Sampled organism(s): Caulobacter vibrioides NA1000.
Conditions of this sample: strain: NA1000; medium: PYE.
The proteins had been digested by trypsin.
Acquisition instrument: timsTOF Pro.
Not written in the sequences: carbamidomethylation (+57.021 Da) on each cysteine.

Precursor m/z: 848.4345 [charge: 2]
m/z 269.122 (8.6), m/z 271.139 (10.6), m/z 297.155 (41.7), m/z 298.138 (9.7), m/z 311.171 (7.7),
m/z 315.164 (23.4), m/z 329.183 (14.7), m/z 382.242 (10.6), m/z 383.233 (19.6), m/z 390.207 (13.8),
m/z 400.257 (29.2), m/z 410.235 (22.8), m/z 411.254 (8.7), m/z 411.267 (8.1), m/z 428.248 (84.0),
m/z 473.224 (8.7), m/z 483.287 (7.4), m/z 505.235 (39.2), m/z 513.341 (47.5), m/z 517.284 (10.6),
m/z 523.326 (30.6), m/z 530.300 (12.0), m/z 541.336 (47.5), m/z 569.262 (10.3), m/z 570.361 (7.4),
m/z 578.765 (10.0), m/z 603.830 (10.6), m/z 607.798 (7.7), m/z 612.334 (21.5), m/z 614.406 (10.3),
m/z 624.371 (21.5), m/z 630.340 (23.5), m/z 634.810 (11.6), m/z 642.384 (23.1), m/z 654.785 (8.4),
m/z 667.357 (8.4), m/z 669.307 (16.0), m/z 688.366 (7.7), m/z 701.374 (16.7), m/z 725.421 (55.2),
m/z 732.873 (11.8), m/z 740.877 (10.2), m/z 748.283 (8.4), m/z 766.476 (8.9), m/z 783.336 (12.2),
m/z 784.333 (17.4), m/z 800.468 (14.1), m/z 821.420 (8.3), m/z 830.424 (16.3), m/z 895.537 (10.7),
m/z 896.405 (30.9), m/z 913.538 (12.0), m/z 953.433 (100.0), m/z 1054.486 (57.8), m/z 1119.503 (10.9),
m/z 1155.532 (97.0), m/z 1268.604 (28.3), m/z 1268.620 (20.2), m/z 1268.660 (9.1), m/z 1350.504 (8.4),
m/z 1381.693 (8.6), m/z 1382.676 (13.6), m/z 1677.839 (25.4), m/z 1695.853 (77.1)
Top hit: GGTVLLTTGLDYDTNR
Confidence: 99%
Elemental formula: C72H118N20O27; Precursor error: +4.1 ppm; Matched intensity: 67%; Source protein: TonB-dependent receptor (CCNA_03096, A0A0H3CC95); Organism: Caulobacter vibrioides
Peak annotations: 390.207 is y3; 505.235 is y4; 783.336 is y6; 896.405 is y7; 953.433 is y8; 1054.486 is y9; 1155.532 is y10; 1268.604 is y11; 634.810 is y11++; 1381.693 is y12; 740.877 is y13++; 315.164 is b4; 428.248 is b5; 541.336 is b6; 642.384 is b7; 913.538 is b10; 569.262 is y10-H2O++; 297.155 is b4-H2O; 410.235 is b5-H2O; 523.326 is b6-H2O; 624.371 is b7-H2O; 725.421 is b8-H2O; 895.537 is b10-H2O; 400.257 is a5; 513.341 is a6; 1695.853 is prec